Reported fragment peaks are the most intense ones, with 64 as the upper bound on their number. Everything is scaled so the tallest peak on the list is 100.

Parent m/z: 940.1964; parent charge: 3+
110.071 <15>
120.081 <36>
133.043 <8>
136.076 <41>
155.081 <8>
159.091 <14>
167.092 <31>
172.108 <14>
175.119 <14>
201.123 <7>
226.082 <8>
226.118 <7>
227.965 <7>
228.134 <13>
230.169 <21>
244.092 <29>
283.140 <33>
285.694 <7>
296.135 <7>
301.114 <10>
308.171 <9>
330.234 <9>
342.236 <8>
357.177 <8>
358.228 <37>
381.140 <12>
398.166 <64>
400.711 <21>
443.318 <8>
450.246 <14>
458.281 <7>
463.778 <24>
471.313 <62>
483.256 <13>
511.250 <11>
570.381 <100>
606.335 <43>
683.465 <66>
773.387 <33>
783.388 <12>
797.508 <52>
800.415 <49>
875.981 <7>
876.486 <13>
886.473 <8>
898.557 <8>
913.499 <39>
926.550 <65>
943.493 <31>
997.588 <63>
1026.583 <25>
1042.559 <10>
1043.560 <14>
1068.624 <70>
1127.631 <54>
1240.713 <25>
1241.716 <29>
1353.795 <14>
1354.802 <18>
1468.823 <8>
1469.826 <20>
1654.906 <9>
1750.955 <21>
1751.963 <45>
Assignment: [TMT6plex]-QIVINEAAPGQDLLTLLH[Carbamidomethyl]GVQFR (0.75)
Measured neutral mass: 2817.567 Da
Marked peaks: 570.38 [b3], 1068.62 [b8], 683.47 [b4], 926.55 [b6], 398.17 [PGQD internal], 997.59 [b7], 471.31 [b2], 1127.63 [y9], 797.51 [b5], 800.42 [y6], 606.34 [y5], 913.50 [y7], 358.23 [b1], 120.08 [imm(F)], 283.14 [PGQ internal], 1241.72 [y10 13C], 244.09 [NE internal], 1026.58 [y8], 1240.71 [y10], 400.71 [y6^2], 230.17 [cleaved tag], 1750.96 [y15], 1354.80 [y11 13C], 110.07 [imm(H)], 1353.80 [y11], 175.12 [y1], 450.25 [y3], 228.13 [IN internal], 876.49 [y15^2 13C], 783.39 [y6-NH3], 511.25 [PGQDL internal], 301.11 [GQD internal], 330.23 [a1], 308.17 [LH[Carbamidomethyl] internal], 898.56 [a6], 155.08 [PG internal], 226.08 [NE-H2O internal], 1468.82 [y12], 443.32 [a2], 357.18 [INE internal], 226.12 [APG internal], 875.98 [y15^2]

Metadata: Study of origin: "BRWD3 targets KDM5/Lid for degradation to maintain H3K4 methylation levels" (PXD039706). The material is from Drosophila melanogaster. Conditions of this sample: material: embryos; time: 18-24 h after egg laying; extract: anti-HA immunoprecipitation; mixed conditions: BRWD3-HA IP and Oregon-R control IP, 3 replicates each. The peptides come from proteins digested with trypsin. The measurements used Orbitrap Fusion as the mass spectrometer and HCD for fragmentation.